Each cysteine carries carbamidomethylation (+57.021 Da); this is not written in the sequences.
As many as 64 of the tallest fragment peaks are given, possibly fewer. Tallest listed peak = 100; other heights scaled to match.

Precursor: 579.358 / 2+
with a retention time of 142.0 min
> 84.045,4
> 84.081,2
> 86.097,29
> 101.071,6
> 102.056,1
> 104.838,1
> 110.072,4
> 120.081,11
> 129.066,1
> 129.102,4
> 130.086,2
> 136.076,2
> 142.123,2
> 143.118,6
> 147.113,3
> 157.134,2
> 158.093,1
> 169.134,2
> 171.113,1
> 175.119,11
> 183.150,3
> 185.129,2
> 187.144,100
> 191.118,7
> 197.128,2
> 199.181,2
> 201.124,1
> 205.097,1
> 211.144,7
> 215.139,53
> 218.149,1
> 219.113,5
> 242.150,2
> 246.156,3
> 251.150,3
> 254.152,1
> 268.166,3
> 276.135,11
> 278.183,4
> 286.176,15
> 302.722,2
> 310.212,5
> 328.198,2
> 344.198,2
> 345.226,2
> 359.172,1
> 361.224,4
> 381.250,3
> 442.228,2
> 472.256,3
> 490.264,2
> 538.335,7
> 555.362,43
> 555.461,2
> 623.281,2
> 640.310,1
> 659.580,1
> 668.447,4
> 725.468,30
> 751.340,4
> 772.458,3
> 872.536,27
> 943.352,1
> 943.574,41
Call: TLAFGIPLVAR
Probability: 99%
Molecular formula: C55H92N14O13; Theoretical neutral mass: 1156.6968 Da; Intensity explained: 87%; Cleavages seen: 8 of 10; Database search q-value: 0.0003; Source protein: ATP-dependent RNA helicase (CELE_F55F8.2, P91340); Observed mass: 1156.701 Da
Marked peaks:
175.119 y1
246.156 y2
345.226 y3
555.362 y5
278.183 y5^2+
668.447 y6
725.468 y7
872.536 y8
943.574 y9
215.139 b2
286.176 b3
490.264 b5
158.093 y1-NH3
328.198 y3-NH3
538.335 y5-NH3
197.128 b2-H2O
268.166 b3-H2O
472.256 b5-H2O
187.144 a2
143.118 int. GI-CO
157.134 int. LA-CO
171.113 int. GI
183.150 int. IP-CO
185.129 int. LA
191.118 int. AF-CO
205.097 int. FG
211.144 int. IP
219.113 int. AF
276.135 int. AFG
310.212 int. PLV
381.250 int. GIPL
86.097 Imm-L/I
120.081 Imm-F

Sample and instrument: Species in the dataset: Caenorhabditis elegans and Homo sapiens. The protease used was trypsin. Spectra from Q Exactive HF, fragmentation method HCD.